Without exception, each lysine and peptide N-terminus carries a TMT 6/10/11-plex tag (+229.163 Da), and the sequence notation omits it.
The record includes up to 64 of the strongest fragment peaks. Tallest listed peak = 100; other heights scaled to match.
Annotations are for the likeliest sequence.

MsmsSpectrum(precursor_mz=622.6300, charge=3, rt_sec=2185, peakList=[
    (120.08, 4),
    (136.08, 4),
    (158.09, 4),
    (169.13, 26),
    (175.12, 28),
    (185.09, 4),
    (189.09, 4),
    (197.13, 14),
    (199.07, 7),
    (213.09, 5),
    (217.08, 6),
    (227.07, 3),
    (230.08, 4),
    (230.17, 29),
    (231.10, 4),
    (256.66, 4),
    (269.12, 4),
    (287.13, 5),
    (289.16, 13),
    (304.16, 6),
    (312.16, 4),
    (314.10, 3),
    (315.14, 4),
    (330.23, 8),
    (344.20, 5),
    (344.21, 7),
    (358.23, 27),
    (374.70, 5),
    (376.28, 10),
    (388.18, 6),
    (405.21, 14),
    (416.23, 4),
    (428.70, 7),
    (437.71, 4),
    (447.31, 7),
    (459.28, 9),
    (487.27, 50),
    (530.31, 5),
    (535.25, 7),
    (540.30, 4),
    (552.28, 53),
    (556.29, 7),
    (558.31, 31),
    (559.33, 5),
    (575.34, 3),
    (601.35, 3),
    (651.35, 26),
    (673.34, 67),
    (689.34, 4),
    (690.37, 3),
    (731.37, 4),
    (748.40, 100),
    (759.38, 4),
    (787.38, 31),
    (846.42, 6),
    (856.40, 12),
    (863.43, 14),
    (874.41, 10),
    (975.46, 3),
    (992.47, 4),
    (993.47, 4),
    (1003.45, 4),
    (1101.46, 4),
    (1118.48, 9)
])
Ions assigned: 175.12 = y1; 304.16 = y2; 405.21 = y3; 552.28 = y4; 651.35 = y5; 748.40 = y6; 374.70 = y6++; 863.43 = y7; 992.47 = y8; 358.23 = b1; 487.27 = b2; 558.31 = b3; 673.34 = b4; 787.38 = b5; 874.41 = b6; 1003.45 = b7; 1118.48 = b8; 158.09 = y1-NH3; 287.13 = y2-NH3; 388.18 = y3-NH3; 535.25 = y4-NH3; 731.37 = y6-NH3; 540.30 = b3-H2O; 856.40 = b6-H2O; 1101.46 = b8-NH3; 330.23 = a1; 459.28 = a2; 530.31 = a3; 759.38 = a5; 846.42 = a6; 975.46 = a7; 169.13 = PV-CO internal; 185.09 = DP-CO internal; 189.09 = SE-CO internal; 197.13 = PV internal; 199.07 = SE-H2O internal; 213.09 = DP internal; 217.08 = SE internal; 230.08 = DN internal; 231.10 = TE internal; 312.16 = DPV internal; 344.20 = PVF internal; 120.08 = F immonium; 230.17 = intact tag; 993.47 = y8 M+1
Shortlist:
- QEADNSEDPVFTER | 99%
Mods: only the fixed ones
Theoretical neutral mass: 1864.8642 Da
Precursor error: +2.1 ppm
Intensity explained: 87%
Bond coverage: 13 of 13
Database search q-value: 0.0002
Precursor neutral mass: 1864.868 Da

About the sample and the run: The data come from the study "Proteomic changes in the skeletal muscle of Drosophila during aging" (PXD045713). Taxon: Drosophila melanogaster. Conditions of this sample: run type: fraction series; strain: w1118; material: thorax (skeletal muscle), male; mixed conditions: age 1 week and 8 weeks; fraction: 13. Proteolysis was carried out with trypsin. The mass spectrometer used was Orbitrap Fusion, with HCD as the fragmentation method.